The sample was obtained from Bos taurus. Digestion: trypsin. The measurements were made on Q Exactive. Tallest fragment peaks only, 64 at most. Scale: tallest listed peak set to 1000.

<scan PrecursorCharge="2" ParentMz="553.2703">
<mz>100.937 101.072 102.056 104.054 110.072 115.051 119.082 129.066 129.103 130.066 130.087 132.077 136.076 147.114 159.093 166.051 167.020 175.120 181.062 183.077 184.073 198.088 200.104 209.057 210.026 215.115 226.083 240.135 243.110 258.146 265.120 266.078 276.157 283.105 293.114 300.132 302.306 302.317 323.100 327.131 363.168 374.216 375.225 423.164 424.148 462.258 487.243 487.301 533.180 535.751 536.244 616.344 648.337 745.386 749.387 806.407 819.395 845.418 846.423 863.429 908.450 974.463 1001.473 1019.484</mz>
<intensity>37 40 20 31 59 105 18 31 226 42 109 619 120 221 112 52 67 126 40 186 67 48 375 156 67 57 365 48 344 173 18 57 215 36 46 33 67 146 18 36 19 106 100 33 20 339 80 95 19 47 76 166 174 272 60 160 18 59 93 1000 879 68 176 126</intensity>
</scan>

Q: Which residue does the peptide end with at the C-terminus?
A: Lysine, i.e. K.

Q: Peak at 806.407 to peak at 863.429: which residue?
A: Between the peaks lies a gap of 57.022, matching glycine (G), for which the residue mass is 57.021.

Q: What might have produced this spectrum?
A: NQGGTWSVEK
Estimated probability: 99%
Next best: nothing close

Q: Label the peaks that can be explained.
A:
  147.11 y(1) +K
  276.16 y(2) +E
  375.23 y(3) +V
  462.26 y(4) +S
  648.34 y(5) +W
  749.39 y(6) +T
  806.41 y(7) +G
  863.43 y(8) +G
  243.11 b(2) +NQ
  300.13 b(3) +G
  129.10 y(1)-H2O
  130.09 y(1)-NH3
  258.15 y(2)-H2O
  845.42 y(8)-H2O
  974.46 y(9)-NH3
  487.24 y(9)-H2O 2+
  226.08 b(2)-NH3
  283.11 b(3)-NH3
  215.12 a(2)
  115.05 GG internal
  101.07 imm. Q
  102.06 imm. E
  159.09 imm. W

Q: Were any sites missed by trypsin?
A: Count: 0.

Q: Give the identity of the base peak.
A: The peak at m/z 863.429 comes from y(8), that is, the last 8 residues (GGTWSVEK), charge 1+.

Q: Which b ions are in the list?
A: b2 and b3.

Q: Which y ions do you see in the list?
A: y1, y2, y3, y4, y5, y6, y7 and y8.